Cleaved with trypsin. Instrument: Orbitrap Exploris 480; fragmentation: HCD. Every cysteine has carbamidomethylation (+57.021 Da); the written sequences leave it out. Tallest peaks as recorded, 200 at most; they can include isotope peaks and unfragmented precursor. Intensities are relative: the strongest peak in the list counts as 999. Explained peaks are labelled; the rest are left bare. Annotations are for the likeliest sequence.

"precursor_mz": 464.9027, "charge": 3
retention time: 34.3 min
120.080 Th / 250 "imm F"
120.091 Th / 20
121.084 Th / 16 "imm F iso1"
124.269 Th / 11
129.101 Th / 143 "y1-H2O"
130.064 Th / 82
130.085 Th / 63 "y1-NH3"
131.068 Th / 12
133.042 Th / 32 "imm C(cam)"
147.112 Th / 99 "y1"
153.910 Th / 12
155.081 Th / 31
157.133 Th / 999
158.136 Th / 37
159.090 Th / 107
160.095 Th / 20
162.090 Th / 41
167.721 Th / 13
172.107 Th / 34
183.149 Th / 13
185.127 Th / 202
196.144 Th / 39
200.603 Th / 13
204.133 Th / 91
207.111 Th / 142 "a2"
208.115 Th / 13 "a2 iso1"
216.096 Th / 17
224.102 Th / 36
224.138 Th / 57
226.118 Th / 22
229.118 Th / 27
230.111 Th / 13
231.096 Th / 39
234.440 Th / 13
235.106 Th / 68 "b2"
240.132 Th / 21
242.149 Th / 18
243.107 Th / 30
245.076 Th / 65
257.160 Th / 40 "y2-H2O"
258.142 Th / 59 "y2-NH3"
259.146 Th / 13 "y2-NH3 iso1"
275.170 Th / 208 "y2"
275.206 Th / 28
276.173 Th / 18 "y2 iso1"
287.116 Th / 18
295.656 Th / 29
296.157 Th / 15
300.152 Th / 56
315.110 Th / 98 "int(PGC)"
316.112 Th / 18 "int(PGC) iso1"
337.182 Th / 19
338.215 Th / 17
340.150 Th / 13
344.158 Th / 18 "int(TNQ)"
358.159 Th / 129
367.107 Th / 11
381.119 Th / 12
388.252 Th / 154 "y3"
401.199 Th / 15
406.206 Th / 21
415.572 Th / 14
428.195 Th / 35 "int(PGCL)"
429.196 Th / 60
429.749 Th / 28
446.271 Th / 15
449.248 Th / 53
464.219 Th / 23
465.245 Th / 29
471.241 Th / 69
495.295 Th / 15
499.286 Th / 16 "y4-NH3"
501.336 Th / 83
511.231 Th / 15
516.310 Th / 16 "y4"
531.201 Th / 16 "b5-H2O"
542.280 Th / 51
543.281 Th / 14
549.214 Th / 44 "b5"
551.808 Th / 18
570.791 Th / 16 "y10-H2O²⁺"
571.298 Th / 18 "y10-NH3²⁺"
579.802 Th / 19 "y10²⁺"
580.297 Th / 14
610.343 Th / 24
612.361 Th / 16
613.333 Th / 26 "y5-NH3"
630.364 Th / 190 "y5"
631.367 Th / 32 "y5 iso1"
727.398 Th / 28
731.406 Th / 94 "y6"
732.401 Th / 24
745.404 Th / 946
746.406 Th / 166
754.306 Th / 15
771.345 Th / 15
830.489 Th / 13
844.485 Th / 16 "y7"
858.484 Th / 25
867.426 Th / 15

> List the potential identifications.
#1 FSPGCLTNQIQK: 99%

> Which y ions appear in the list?
y1, y2, y3, y4, y5, y6, y7 and y10.

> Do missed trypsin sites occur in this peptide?
No missed sites.

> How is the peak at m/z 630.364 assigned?
mz=630.364; ion=y5; description=the last 5 residues (NQIQK), charge 1+